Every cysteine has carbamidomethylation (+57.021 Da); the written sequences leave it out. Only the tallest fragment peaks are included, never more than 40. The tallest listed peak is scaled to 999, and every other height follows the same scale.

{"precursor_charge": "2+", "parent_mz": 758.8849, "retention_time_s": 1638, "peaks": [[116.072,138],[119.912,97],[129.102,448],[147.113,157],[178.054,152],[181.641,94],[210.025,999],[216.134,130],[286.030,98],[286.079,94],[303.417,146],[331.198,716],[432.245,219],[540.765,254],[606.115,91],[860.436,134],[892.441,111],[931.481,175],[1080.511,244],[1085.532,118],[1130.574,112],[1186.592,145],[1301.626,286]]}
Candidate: SKGNAQAADEITPSK
ID confidence: very strong
Backbone bonds with an ion: 7 of 14; Measured neutral mass: 1515.755 Da; Residues the ladder does not order: S1-K2, G3-N4, A5-Q6, A8-I11, P13-S14
Annotation:
ion	m/z
y1-H2O	129.102
y1	147.113
b2	216.134
y3	331.198
y4	432.245
y8	860.436
y9	931.481
b11	1085.532
y11	1130.574
y13	1301.626

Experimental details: Protein cleavage by trypsin. The spectra come from Q Exactive, and fragmentation was by HCD.